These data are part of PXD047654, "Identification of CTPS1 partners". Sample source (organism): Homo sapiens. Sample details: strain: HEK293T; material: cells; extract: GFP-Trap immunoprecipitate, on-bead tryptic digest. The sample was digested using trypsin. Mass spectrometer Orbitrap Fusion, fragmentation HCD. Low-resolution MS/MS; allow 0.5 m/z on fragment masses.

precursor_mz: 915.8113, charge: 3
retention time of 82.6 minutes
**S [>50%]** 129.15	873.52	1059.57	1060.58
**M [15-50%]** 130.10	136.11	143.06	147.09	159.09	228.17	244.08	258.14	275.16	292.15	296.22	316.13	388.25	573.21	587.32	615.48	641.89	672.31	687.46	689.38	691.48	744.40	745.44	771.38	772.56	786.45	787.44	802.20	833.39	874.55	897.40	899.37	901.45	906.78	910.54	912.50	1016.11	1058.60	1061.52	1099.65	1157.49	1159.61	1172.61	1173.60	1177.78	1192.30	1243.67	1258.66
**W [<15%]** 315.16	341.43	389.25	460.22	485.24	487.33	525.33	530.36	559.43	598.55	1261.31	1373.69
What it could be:
- YKPVVLTDDQVDQALWEEQVLQK via the M+1 peak	0.90
Chemical formula: C124H194N30O40; Theoretical neutral mass: 2743.4069 Da; Matched intensity: 52%; Bonds covered: 15 of 22; Observed mass: 2744.412 Da (M+1 peak); Order not fixed by the main ion series: Y1-K2, P3-V5, L6-Q10
Annotation:
129.15	y(1)-H2O
136.11	immonium Y
147.09	y(1)
159.09	immonium W
258.14	y(2)-NH3
275.16	y(2)
292.15	b(2)
388.25	y(3)
487.33	y(4)
530.36	y(8)++
587.32	b(5)
615.48	y(5)
687.46	b(12)++
744.40	y(6)
745.44	y(6) isotope
873.52	y(7)
874.55	y(7) isotope
1059.57	y(8)
1060.58	y(8) isotope
1159.61	b(10)
1172.61	y(9)
1173.60	y(9) isotope
1243.67	y(10)
1258.66	b(11)
1373.69	b(12)